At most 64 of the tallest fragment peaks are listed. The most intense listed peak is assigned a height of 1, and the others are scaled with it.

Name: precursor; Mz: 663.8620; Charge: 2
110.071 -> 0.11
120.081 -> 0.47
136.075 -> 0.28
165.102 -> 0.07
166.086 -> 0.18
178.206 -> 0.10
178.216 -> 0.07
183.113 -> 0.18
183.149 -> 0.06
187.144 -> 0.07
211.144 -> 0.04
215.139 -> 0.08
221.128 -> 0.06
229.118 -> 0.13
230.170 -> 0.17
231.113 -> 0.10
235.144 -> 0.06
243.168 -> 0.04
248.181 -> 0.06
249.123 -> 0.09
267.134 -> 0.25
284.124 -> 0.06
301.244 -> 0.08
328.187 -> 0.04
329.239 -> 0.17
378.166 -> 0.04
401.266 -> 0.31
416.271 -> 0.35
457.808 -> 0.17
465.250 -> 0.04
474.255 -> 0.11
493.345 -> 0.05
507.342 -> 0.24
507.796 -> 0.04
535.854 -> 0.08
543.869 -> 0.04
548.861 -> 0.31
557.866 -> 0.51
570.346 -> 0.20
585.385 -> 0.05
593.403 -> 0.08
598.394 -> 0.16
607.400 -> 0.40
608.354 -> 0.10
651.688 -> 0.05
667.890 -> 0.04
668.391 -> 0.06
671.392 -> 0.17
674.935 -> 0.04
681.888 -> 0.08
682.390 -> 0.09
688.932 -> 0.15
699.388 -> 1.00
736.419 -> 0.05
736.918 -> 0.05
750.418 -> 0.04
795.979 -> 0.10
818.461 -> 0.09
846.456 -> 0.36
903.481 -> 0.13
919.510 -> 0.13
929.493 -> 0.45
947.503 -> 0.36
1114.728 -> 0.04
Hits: {"[TMT6plex]-VSPGEFTITF": "99%"}
Molecular formula: C60[13C]4H96N11[15N]O18 | Monoisotopic mass: 1325.7070 Da | Backbone bonds with an ion: 8 of 9 | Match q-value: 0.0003 | From protein: Vitellogenin domain-containing protein (APOB, A0ABI7X5H2) | Precursor neutral mass: 1325.709 Da
Explained peaks:
m/z 166.086: y1
m/z 267.134: y2
m/z 329.239: b1
m/z 416.271: b2
m/z 570.346: b4
m/z 699.388: b5
m/z 846.456: b6
m/z 947.503: b7
m/z 249.123: y2-H2O
m/z 929.493: b7-H2O
m/z 301.244: a1
m/z 671.392: a5
m/z 818.461: a6
m/z 919.510: a7
m/z 187.144: int. TI-CO
m/z 215.139: int. TI
m/z 284.124: int. PGE
m/z 378.166: int. EFT
m/z 120.081: imm. F
m/z 230.170: whole tag

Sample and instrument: Origin (species): Felis catus. The study sought serum protein biomarkers for early detection of chronic kidney disease in domestic cats. Serum from cats with chronic kidney disease and healthy control cats was profiled by shotgun proteomics in two independent cohorts. Automated serum protein digestion on a liquid handler; nano RP-LC (C18, 50 cm, 180 min) on Orbitrap Fusion Lumos, positive DDA with HCD; cohort 2 used Vanquish Neo and FAIMS Pro (CV -45/-60/-75 V). The peptides result from digestion with trypsin. For these measurements the instrument was Orbitrap Fusion Lumos.